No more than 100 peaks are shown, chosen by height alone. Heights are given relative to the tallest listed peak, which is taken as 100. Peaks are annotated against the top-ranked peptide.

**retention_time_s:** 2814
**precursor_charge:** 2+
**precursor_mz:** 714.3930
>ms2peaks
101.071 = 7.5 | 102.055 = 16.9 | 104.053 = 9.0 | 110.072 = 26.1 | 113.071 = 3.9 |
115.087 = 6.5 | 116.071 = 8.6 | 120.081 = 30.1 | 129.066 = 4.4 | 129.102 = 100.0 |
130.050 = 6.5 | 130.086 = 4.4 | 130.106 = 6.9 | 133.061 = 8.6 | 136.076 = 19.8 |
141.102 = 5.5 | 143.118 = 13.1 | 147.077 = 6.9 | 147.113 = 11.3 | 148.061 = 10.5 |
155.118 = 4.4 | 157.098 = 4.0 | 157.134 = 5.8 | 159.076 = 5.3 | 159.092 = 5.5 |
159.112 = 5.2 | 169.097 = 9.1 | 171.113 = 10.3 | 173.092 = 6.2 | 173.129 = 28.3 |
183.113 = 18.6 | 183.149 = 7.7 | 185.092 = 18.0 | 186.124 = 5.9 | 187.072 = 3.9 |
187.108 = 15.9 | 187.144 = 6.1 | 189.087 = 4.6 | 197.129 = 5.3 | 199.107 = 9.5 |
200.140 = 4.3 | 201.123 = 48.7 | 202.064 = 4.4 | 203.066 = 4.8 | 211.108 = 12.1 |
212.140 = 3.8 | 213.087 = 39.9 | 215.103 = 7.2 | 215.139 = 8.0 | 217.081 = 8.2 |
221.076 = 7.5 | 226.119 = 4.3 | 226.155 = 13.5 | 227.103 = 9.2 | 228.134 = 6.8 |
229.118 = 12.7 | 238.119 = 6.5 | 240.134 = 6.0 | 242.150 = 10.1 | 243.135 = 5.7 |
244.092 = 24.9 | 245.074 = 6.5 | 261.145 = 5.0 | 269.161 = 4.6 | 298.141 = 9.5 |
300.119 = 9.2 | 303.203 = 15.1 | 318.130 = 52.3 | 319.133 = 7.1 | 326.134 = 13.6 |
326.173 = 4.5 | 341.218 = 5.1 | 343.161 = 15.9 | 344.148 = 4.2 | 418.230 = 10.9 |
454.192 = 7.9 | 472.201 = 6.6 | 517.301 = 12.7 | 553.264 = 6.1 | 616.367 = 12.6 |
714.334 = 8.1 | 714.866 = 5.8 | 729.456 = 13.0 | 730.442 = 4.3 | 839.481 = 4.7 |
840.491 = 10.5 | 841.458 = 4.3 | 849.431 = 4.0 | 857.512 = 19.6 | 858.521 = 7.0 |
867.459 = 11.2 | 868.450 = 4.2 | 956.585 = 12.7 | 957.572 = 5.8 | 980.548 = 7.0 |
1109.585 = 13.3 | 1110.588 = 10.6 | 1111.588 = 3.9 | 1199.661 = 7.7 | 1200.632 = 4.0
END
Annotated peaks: 101.071 (imm. Q); 102.055 (a(1)); 129.102 (y(1)-H2O); 130.086 (y(1)-NH3); 130.106 (y(1)-H2O 13C); 147.113 (y(1)); 201.123 (a(2)); 211.108 (b(2)-H2O); 229.118 (b(2)); 303.203 (y(3)); 326.134 (b(3)-H2O); 341.218 (internal VQL); 343.161 (internal VDQ); 344.148 (b(3)); 418.230 (y(4)); 454.192 (b(4)-H2O); 472.201 (b(4)); 517.301 (y(5)); 553.264 (b(5)-H2O); 616.367 (y(6)); 729.456 (y(7)); 840.491 (y(8)-NH3); 857.512 (y(8)); 858.521 (y(8) 13C); 956.585 (y(9)); 1199.661 (y(11))
Top candidate: EVDQVQLVVDGVK
Probability: 99%
Molecular formula: C62H106N16O22; Cleavages seen: 10 of 12; Protein: creatine kinase (C7ASM1); Position in protein: 346-358; Residues whose order the peaks leave open: E1-V2, G11-V12

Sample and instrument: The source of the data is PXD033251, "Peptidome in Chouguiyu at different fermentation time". The sample under study is from Siniperca chuatsi. Sample conditions: material: fermented fish (Chouguiyu); treatment: spontaneous fermentation; time: 8 days fermentation; extract: peptide extract (0.01 M HCl, ethanol deproteinised). The peptides were measured without protease digestion. Data were collected with HCD fragmentation on Q Exactive HF.